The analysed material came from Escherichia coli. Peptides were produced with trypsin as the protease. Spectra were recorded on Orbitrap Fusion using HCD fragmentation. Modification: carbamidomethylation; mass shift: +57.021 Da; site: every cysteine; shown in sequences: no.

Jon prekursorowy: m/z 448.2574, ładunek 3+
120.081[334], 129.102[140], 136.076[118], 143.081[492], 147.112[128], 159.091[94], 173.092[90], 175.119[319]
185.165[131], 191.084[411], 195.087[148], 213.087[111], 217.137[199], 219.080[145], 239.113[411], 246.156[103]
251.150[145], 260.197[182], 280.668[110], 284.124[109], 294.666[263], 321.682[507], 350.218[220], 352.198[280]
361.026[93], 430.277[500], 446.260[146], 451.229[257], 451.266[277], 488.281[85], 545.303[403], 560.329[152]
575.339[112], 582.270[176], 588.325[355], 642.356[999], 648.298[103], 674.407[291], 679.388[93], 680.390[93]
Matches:
* THIVHLPDAIAR: very strong, 99%
Modified residues: none
Chemical formula: C60H99N19O16
Calculated mass: 1341.7517 Da
Matched intensity: 55%
Backbone bonds with an ion: 9 of 11
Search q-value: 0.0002
Annotation: 642.356 y6; 321.682 y6²⁺; 430.277 y4; 239.113 b2; 545.303 y5; 588.325 b5; 175.119 y1; 352.198 b3; 451.266 b4; 294.666 b5²⁺; 350.218 HIV internal; 560.329 a5; 251.150 HI internal; 213.087 PD internal; 284.124 PDA internal; 246.156 y2